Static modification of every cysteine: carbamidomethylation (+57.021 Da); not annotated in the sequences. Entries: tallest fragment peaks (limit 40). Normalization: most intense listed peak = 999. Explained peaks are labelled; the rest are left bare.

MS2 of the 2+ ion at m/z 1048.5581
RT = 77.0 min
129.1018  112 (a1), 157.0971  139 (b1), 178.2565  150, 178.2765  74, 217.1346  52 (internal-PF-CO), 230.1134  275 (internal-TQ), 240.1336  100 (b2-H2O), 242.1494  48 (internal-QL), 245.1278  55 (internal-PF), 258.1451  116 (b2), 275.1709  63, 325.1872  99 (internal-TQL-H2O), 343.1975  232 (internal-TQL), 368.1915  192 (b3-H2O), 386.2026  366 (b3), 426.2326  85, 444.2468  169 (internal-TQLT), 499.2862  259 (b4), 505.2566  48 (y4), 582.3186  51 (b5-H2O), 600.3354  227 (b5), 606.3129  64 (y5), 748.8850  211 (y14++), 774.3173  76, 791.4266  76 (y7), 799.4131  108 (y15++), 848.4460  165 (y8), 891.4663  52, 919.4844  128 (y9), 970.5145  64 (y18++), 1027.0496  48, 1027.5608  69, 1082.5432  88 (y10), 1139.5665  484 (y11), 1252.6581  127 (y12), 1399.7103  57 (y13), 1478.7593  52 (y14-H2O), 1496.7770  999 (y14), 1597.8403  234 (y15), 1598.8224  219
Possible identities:
  [Carbamyl]-ITQLTPFIGYAGGKTQTEK [0.90]
Mods: carbamylation on the N-terminus | Precursor mass error: +3.2 ppm | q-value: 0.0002 | Observed mass: 2095.102 Da | Residues the ladder does not order: G13-K14, Q16-K19

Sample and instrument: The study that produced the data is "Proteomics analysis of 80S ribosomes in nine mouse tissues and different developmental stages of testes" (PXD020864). Origin (species): Mus musculus. The proteins were cleaved with trypsin. Spectra were acquired by HCD fragmentation; the instrument was Orbitrap Fusion Lumos.